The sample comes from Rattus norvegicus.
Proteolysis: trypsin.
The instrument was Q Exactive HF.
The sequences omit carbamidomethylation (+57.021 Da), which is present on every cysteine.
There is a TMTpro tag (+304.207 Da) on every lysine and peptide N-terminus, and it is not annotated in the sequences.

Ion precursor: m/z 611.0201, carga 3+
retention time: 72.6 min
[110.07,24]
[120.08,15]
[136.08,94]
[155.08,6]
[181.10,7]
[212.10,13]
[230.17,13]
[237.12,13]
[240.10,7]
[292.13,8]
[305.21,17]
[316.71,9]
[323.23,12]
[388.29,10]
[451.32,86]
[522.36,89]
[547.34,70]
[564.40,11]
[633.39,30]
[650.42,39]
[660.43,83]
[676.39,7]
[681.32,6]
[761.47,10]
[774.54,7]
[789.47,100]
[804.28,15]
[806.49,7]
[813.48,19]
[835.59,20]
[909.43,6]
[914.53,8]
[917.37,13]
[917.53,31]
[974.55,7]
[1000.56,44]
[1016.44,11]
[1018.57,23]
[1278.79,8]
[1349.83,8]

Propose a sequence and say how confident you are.
LELEQTYQAK - 99%

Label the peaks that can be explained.
136.08 immonium Y, 292.13 internal YQ, 305.21 whole tag, 451.32 y1, 522.36 y2, 547.34 b2, 633.39 y3-NH3, 650.42 y3, 660.43 b3, 761.47 a4, 789.47 b4, 813.48 y4, 914.53 y5, 917.53 b5, 1000.56 b6-H2O, 1018.57 b6